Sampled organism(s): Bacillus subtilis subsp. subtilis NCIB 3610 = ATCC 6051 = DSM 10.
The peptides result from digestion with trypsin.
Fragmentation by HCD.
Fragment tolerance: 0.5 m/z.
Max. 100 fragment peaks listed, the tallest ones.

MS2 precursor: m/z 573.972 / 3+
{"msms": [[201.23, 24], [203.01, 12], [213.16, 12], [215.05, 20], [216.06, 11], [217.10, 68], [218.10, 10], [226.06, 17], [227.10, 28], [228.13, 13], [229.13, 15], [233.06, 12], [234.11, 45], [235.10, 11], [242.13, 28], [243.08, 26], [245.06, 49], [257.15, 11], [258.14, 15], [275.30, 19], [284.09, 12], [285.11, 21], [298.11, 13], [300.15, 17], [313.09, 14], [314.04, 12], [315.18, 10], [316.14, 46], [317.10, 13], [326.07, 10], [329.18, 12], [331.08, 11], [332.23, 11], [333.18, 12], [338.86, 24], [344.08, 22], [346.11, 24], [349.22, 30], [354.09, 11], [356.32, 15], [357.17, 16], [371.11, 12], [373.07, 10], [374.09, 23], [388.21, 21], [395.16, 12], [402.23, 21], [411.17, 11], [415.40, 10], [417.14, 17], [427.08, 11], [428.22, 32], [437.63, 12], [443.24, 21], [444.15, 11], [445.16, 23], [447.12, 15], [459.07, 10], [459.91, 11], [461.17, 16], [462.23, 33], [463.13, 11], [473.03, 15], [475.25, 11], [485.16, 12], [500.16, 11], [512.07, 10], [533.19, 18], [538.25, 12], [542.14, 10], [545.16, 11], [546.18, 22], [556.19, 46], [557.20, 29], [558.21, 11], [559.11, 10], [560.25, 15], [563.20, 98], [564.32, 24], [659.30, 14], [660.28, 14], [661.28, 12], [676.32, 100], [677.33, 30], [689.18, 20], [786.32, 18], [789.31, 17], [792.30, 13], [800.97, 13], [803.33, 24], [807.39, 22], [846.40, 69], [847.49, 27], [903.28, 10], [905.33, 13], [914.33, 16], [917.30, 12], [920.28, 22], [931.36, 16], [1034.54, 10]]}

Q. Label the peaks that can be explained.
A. y2 +SK 234.11 | y3 +D 349.22 | y4 +L 462.23 | y5 +T 563.20 | y6 +I 676.32 | y8 +GL 846.40 | b2 +ML 245.06 | b3 +A 316.14 | b4 +M 447.12 | b5 +L 560.25 | b7 +EN 803.33 | b8^2+ +A 437.63 | b9 +G 931.36 | y3-H2O 331.08 | y4-NH3 445.16 | y6-NH3 659.30 | b2-H2O 227.10 | b3-H2O 298.11 | a2 217.10 | y4 M+1 463.13 | y5 M+1 564.32 | y6 M+1 677.33 | y8 M+1 847.49

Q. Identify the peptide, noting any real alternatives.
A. MLAMLENAGLITLDSK
Confidence: 99%

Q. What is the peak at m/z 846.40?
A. m/z 846.40 = y8; the last 8 residues (GLITLDSK), charge 1+.